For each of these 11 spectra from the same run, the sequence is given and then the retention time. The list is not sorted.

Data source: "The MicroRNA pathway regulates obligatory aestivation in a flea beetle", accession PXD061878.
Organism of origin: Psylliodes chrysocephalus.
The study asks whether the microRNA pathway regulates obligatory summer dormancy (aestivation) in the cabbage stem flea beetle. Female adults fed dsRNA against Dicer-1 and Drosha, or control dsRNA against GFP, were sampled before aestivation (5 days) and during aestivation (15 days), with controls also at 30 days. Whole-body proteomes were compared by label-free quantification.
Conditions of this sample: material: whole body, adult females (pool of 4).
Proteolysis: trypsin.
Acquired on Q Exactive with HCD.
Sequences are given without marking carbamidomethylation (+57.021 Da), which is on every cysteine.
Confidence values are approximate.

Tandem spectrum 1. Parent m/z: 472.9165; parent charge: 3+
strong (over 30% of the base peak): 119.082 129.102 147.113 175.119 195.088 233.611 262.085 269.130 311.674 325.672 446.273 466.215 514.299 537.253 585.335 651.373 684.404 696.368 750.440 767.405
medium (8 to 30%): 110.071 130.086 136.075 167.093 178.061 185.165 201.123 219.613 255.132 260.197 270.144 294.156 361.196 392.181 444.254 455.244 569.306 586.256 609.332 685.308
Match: GRDHALASYSAIR (prob. 99%)
Ion assignments:
110.071,Imm-H
136.075,Imm-Y
175.119,y(1)
233.611,b(4)²⁺
269.130,b(5)²⁺
325.672,b(6)²⁺
446.273,y(4)
466.215,b(4)
537.253,b(5)
609.332,y(5)
696.368,y(6)
767.405,y(7)
Elution time: 19.2 minutes

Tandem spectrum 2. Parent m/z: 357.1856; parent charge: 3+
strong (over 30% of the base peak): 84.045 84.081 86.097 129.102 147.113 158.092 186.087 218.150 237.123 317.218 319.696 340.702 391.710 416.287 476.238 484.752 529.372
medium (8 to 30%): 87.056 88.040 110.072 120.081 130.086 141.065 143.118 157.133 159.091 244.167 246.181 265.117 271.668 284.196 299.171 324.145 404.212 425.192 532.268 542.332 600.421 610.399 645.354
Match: TWHLQGEAK (prob. 99%)
Ion assignments:
84.045,Imm-E-H2O
84.081,Imm-K-NH3
86.097,Imm-L/I
110.072,Imm-H
129.102,y(1)-H2O
130.086,y(1)-NH3
147.113,y(1)
159.091,Imm-W
218.150,y(2)
299.171,internal LQG
391.710,y(7)²⁺
404.212,y(4)
425.192,b(3)
476.238,y(8)-NH3²⁺
484.752,y(8)²⁺
532.268,y(5)
645.354,y(6)
Elution time: 18.2 minutes

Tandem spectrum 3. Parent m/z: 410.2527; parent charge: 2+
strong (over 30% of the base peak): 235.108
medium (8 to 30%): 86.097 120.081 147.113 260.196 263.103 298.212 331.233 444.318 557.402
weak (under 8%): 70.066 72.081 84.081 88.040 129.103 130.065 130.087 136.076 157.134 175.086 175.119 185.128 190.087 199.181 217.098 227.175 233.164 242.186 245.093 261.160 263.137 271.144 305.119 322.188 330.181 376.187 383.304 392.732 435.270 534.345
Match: DFLLALK (prob. 99%)
Ion assignments:
84.081,Imm-K-NH3
86.097,Imm-L/I
88.040,a(1)
120.081,Imm-F
129.103,y(1)-H2O
130.087,y(1)-NH3
147.113,y(1)
157.134,internal LA-CO
185.128,internal LA
199.181,internal LL-CO
227.175,internal LL
233.164,internal FL-CO
235.108,a(2)
242.186,y(2)-H2O
245.093,b(2)-H2O
260.196,y(2)
261.160,internal FL
263.103,b(2)
298.212,internal LLA
331.233,y(3)
376.187,b(3)
444.318,y(4)
557.402,y(5)
Elution time: 60.4 minutes

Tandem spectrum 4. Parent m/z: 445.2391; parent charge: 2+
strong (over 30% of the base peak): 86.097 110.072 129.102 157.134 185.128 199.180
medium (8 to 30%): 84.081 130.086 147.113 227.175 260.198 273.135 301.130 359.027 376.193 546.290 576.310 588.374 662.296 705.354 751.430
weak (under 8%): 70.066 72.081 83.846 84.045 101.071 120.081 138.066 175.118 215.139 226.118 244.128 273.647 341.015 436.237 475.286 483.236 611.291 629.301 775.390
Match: AIESINSR (prob. 90%)
Ion assignments:
84.045,Imm-E-H2O
86.097,Imm-L/I
157.134,a(2)
175.118,y(1)
185.128,b(2)
376.193,y(3)
436.237,precursor-H2O²⁺
576.310,y(5)
705.354,y(6)
Probable co-eluting peptide: HYISQIK [z=2] - y(1) 147.113, y(2) 260.198, b(2) 301.130, y(4) 475.286, y(5) 588.374, b(5) 629.301, y(6) 751.430
Elution time: 16.3 minutes

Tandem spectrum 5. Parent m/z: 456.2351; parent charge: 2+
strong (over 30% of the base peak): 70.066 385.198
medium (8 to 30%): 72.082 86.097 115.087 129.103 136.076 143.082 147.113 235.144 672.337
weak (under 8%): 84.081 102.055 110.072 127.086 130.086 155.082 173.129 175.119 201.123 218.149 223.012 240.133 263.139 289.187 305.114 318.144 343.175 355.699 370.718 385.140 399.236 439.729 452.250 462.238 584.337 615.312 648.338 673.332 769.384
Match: AAPGYYAAK (prob. 99%)
Ion assignments:
70.066,Imm-P
84.081,Imm-K-NH3
115.087,a(2)
127.086,internal PG-CO
129.103,y(1)-H2O
130.086,y(1)-NH3
136.076,Imm-Y
143.082,b(2)
147.113,y(1)
155.082,internal PG
201.123,y(2)-NH3
218.149,y(2)
240.133,b(3)
289.187,y(3)
318.144,internal PGY
385.198,y(7)²⁺
452.250,y(4)
615.312,y(5)
672.337,y(6)
769.384,y(7)
Elution time: 16.4 minutes

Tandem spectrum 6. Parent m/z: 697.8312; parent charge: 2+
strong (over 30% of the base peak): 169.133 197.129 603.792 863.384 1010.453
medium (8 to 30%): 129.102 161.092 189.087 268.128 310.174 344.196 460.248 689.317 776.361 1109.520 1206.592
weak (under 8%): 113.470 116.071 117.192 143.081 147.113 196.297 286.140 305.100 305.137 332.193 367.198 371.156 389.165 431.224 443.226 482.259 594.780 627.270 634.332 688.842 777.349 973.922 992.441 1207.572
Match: STPVFSSNDQGQK (prob. 99%)
Ion assignments:
129.102,y(1)-H2O
147.113,y(1)
161.092,a(2)
169.133,internal PV-CO
189.087,b(2)
197.129,internal PV
268.128,b(3)-H2O
286.140,b(3)
332.193,y(3)
344.196,internal PVF
367.198,b(4)-H2O
443.226,y(4)-NH3
460.248,y(4)
594.780,y(11)-H2O²⁺
603.792,y(11)²⁺
689.317,y(6)
863.384,y(8)
992.441,y(9)-H2O
1010.453,y(9)
1109.520,y(10)
Elution time: 18.1 minutes

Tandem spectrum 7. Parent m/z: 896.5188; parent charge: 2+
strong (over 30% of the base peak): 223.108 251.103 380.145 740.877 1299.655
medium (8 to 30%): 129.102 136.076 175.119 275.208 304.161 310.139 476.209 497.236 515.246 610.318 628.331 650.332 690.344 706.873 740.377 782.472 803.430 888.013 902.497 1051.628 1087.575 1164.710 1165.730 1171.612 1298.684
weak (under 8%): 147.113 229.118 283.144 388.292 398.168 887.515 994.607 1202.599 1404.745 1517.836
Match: IDATNIIGHIQEVLKK (prob. 99%)
Ion assignments:
129.102,y(1)-H2O
147.113,y(1)
229.118,b(2)
275.208,y(2)
388.292,y(3)
497.236,b(5)-H2O
515.246,b(5)
610.318,b(6)-H2O
628.331,b(6)
782.472,y(14)²⁺
887.515,precursor-H2O²⁺
888.013,precursor-NH3²⁺
994.607,y(8)
1051.628,y(9)
1164.710,y(10)
1404.745,b(13)
1517.836,b(14)
Elution time: 59.4 minutes

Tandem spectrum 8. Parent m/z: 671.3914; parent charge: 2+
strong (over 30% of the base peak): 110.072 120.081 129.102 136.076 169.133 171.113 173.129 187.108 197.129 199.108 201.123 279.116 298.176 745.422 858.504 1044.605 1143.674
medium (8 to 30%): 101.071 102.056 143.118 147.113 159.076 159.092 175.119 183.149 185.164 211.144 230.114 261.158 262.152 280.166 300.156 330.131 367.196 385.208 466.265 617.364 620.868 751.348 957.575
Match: TPVSVLQELLSR (prob. 99%)
Ion assignments:
101.071,Imm-Q
102.056,Imm-E
169.133,internal PV-CO
171.113,a(2)
173.129,internal LS-CO
175.119,y(1)
187.108,internal VS
197.129,internal PV
199.108,b(2)
201.123,internal LS
262.152,y(2)
280.166,b(3)-H2O
298.176,b(3)
367.196,b(4)-H2O
385.208,b(4)
466.265,b(5)-H2O
617.364,y(5)
620.868,y(11)²⁺
745.422,y(6)
858.504,y(7)
957.575,y(8)
1044.605,y(9)
1143.674,y(10)
Elution time: 73.5 minutes

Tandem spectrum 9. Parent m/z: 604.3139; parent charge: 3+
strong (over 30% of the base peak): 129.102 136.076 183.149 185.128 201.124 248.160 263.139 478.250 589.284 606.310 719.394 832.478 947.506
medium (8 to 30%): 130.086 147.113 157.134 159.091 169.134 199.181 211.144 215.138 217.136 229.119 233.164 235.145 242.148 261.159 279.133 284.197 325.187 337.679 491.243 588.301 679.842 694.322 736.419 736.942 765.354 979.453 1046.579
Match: IAVYSCAVDILQTETK (prob. 99%)
Ion assignments:
129.102,y(1)-H2O
130.086,y(1)-NH3
136.076,Imm-Y
147.113,y(1)
157.134,a(2)
185.128,b(2)
201.124,internal DI-CO
229.119,internal DI
235.145,internal VY-CO
242.148,internal LQ
248.160,y(2)
263.139,internal VY
284.197,b(3)
478.250,y(4)
588.301,y(5)-H2O
589.284,y(5)-NH3
606.310,y(5)
694.322,b(6)
719.394,y(6)
765.354,b(7)
832.478,y(7)
947.506,y(8)
979.453,b(9)
1046.579,y(9)
Elution time: 62.3 minutes

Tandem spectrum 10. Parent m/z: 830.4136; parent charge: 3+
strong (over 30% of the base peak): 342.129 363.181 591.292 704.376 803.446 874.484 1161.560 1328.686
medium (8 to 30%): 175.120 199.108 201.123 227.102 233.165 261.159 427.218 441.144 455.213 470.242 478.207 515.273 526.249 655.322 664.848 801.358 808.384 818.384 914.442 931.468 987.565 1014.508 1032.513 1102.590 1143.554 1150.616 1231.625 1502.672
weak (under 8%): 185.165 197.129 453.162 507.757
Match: APAMVANYLTEPEDLAVLIDGMR (prob. 90%)
Ion assignments:
175.120,y(1)
199.108,internal EP-CO
227.102,internal EP
342.129,internal PED
363.181,y(3)
455.213,internal PEDL
470.242,b(5)
478.207,y(4)
526.249,internal PEDLA
591.292,y(5)
655.322,b(7)
664.848,y(12)²⁺
704.376,y(6)
801.358,b(8)-NH3
803.446,y(7)
818.384,b(8)
874.484,y(8)
914.442,b(9)-NH3
931.468,b(9)
987.565,y(9)
1014.508,b(10)-H2O
1032.513,b(10)
1102.590,y(10)
1143.554,b(11)-H2O
1161.560,b(11)
1231.625,y(11)
1328.686,y(12)
1502.672,b(14)
Elution time: 85.9 minutes

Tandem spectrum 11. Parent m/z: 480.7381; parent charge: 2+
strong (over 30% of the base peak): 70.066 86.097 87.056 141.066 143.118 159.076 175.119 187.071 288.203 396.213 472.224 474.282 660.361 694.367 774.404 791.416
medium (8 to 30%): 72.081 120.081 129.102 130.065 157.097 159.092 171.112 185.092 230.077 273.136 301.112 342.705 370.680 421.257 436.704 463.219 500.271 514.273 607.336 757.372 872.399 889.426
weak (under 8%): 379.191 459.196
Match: ADNWWLR (prob. 99%)
Ion assignments:
86.097,Imm-L/I
87.056,Imm-N
159.076,a(2)
159.092,Imm-W
175.119,y(1)
187.071,b(2)
230.077,internal DN
288.203,y(2)
301.112,b(3)
379.191,y(5)-NH3²⁺
436.704,y(6)-NH3²⁺
472.224,precursor-NH3²⁺
474.282,y(3)
660.361,y(4)
757.372,y(5)-NH3
774.404,y(5)
872.399,y(6)-NH3
889.426,y(6)
Elution time: 43.2 minutes